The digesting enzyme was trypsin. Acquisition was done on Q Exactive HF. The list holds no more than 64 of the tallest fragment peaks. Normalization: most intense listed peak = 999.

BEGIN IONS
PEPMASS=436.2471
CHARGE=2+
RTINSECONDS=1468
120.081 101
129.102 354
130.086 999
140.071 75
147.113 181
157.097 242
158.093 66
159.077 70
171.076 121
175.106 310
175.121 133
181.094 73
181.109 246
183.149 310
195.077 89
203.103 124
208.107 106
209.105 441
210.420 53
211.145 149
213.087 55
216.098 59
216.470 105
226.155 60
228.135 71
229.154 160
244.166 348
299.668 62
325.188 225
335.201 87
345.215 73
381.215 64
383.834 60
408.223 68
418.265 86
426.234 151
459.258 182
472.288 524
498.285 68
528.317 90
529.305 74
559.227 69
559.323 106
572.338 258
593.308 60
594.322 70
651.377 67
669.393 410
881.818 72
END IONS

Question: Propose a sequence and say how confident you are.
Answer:
* TTPLNTPK | 99%

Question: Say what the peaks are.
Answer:
m/z 129.10: y1-H2O
m/z 130.09: y1-NH3
m/z 147.11: y1
m/z 175.11: a2
m/z 203.10: b2
m/z 226.16: y2-H2O
m/z 244.17: y2
m/z 325.19: PLN internal
m/z 335.20: y6 2+
m/z 345.22: y3
m/z 426.23: TPLN internal
m/z 459.26: y4
m/z 572.34: y5
m/z 651.38: y6-H2O
m/z 669.39: y6